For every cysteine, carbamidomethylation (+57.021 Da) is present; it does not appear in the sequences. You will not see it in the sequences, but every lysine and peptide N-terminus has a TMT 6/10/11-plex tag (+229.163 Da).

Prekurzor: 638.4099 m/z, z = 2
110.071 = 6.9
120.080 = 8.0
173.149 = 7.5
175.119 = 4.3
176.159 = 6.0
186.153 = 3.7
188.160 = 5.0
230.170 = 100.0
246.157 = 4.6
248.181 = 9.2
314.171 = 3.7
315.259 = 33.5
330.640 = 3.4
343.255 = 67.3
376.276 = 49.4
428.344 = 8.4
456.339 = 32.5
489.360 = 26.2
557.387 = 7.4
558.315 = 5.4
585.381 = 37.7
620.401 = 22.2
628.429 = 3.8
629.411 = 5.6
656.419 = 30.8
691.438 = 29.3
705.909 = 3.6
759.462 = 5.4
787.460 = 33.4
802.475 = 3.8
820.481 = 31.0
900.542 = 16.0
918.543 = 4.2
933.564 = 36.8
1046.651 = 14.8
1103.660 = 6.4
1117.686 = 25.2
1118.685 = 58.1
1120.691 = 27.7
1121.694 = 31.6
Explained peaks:
376.28 y1
489.36 y2
620.40 y3
691.44 y4
820.48 y5
933.56 y6
343.26 b1
456.34 b2
585.38 b3
656.42 b4
787.46 b5
900.54 b6
802.48 y5-H2O
315.26 a1
428.34 a2
557.39 a3
759.46 a5
314.17 internal IEA
230.17 intact tag
ID: IIEAMLK, weak; alternatively LIEAMLK, weak
Mass alone cannot separate the I and L versions.
Precursor neutral mass: 1274.805 Da

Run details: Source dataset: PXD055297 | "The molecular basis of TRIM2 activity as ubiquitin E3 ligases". Organisms in this study: Homo sapiens and Mus musculus. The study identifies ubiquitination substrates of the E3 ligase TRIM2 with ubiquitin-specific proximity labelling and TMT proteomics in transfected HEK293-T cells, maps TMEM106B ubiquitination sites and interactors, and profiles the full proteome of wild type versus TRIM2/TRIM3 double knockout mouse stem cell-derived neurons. Conditions of this sample: method: TMT isobaric labelling, high pH reversed-phase fractionation, nanoLC-MS/MS DDA; fraction: fraction 7. For digestion, trypsin was used. MS2 fragmentation method: HCD.